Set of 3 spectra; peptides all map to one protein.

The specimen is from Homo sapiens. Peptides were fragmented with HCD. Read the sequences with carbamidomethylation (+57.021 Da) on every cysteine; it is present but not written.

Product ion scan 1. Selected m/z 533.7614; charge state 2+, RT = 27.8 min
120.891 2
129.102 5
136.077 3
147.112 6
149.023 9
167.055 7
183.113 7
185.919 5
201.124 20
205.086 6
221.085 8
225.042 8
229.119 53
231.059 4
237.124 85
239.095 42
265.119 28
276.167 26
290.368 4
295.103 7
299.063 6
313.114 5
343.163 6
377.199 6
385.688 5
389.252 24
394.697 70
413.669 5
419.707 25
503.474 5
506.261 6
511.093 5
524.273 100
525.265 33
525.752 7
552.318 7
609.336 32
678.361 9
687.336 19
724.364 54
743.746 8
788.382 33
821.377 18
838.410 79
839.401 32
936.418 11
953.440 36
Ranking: {"LDNDGYITR": "99%"}
Peak annotations:
276.167,y2
389.252,y3
552.318,y4
609.336,y5
724.364,y6
838.410,y7
419.707,y7^2+
953.440,y8
229.119,b2
343.163,b3
821.377,y7-17
936.418,y8-17
201.124,a2
136.077,imm Y

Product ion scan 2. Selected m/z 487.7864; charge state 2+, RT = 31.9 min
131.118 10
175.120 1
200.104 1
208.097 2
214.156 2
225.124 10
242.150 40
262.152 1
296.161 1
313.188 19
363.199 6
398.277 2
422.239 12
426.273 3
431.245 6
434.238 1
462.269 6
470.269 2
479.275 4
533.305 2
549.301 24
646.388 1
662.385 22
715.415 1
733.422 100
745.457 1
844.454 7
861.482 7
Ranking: {"IQALSVTSR": "99%"}
Peak annotations:
175.120,y1
262.152,y2
363.199,y3
462.269,y4
549.301,y5
662.385,y6
733.422,y7
861.482,y8
431.245,y8^2+
242.150,b2
313.188,b3
426.273,b4
715.415,y7-18
844.454,y8-17
422.239,y8-18^2+
225.124,b2-17
296.161,b3-17
214.156,a2
398.277,a4
479.275,prec-17^2+
200.104,internal QA

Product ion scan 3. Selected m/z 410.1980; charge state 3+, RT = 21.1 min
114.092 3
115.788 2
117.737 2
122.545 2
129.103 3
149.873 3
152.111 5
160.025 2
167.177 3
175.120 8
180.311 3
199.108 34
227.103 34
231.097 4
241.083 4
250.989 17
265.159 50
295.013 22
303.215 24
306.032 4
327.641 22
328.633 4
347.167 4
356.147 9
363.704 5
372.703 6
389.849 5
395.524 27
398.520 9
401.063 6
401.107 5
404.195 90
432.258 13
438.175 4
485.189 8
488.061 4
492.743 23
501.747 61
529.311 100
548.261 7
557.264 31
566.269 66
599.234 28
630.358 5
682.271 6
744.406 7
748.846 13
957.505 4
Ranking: {"PEEENTPEKR": "99%"}
Peak annotations:
175.120,y1
303.215,y2
152.111,y2^2+
432.258,y3
529.311,y4
265.159,y4^2+
630.358,y5
744.406,y6
372.703,y6^2+
501.747,y8^2+
566.269,y9^2+
227.103,b2
356.147,b3
485.189,b4
599.234,b5
492.743,y8-18^2+
557.264,y9-18^2+
682.271,b6-18
199.108,a2
404.195,prec-18^3+

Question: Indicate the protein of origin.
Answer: Neuronal calcium sensor 1 (NCS1, P62166).

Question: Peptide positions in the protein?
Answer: IQALSVTSR (86-94), LDNDGYITR (110-118), PEEENTPEKR (139-148).

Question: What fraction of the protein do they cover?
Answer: 28 of 190 residues (15%).